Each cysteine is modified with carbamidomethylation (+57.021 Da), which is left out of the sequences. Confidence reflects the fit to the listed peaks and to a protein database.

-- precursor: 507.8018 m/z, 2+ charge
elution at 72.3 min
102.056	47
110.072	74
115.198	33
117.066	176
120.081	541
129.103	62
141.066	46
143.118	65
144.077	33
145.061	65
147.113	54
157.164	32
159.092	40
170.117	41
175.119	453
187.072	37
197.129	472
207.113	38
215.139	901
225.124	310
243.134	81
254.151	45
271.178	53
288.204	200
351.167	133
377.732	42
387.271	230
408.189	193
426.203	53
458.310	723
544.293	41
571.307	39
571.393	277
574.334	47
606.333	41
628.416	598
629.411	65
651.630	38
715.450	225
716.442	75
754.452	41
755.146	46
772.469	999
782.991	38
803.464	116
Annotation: {"a1": 102.056, "int(GS-CO)": 117.066, "int(GS)": 145.061, "y1": 175.119, "a2": 215.139, "b2-H2O": 225.124, "b2": 243.134, "y2-NH3": 271.178, "y2": 288.204, "y8-H2O^2+": 377.732, "y3": 387.271, "b5-H2O": 426.203, "y4": 458.310, "y5": 571.393, "y6": 628.416, "y7": 715.450, "y8-H2O": 754.452, "y8": 772.469}
Best match: ELGSGLAVLR
Confidence in the match: 0.99
Molecular formula: C44H79N13O14
Monoisotopic mass: 1013.5869 Da
Mass error: +2.1 ppm
Matched intensity: 69%
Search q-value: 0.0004
Source protein: Basement membrane-specific heparan sulfate proteoglycan core protein (HSPG2, P98160)
Residues: 3994-4003
Measured neutral mass: 1013.589 Da
Peptide ends: one end was not made by the enzyme
Residues the ladder does not order: E1-L2

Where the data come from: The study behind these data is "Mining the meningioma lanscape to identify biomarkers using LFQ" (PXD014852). Sample species: Homo sapiens. Snap-frozen tissue washed in PBS, lysed in 8 M urea with sonication, trypsin digested, C18 cleanup; 1 µg peptides on nano-LC Q Exactive, 240 min gradient, label-free DDA. Sample details: material: brain tumor tissue; clinical group: meningioma. The enzyme used for digestion was trypsin. Fragment spectra were generated by HCD and measured on Q Exactive.